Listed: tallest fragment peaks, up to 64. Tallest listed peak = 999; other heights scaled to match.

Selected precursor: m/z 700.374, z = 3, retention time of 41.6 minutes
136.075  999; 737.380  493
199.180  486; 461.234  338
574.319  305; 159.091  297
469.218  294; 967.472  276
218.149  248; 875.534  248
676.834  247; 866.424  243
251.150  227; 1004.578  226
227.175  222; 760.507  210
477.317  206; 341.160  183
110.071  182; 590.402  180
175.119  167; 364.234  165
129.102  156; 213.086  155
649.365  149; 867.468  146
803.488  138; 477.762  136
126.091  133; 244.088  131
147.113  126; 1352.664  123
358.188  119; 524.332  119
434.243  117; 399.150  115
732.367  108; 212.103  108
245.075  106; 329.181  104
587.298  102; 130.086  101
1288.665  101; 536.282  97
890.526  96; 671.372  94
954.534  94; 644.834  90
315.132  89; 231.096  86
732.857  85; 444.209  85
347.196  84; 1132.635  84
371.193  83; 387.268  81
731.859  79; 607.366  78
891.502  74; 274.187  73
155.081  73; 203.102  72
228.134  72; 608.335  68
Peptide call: IILHLK(+42.01)DEQTEYLNEAK, 90%
Modifications: acetylation on K6; Calculated mass: 2098.0946 Da; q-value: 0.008
Fragment ions: 110.07 [imm H], 126.09 [imm K(ac)-NH3], 129.10 [y1-H2O], 130.09 [y1-NH3], 136.08 [imm Y], 147.11 [y1], 199.18 [a2], 203.10 [internal-TE-CO], 213.09 [internal-TE-H2O], 218.15 [y2], 227.18 [b2], 228.13 [internal-LN], 231.10 [internal-TE], 245.08 [internal-DE], 251.15 [internal-LH], 315.13 [internal-NEA], 329.18 [y3-H2O], 347.20 [y3], 364.23 [internal-ILH], 444.21 [y4-NH3], 461.23 [y4], 477.32 [b4], 536.28 [internal-HLK(+42.01)D], 574.32 [y5], 590.40 [b5], 608.34 [b10-H2O²⁺], 737.38 [y6], 760.51 [b6], 866.42 [y7], 875.53 [b7], 967.47 [y8], 1004.58 [b8], 1132.64 [b9]

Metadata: Peptides were produced with trypsin as the protease. Spectra were acquired by HCD fragmentation; the instrument was Q Exactive.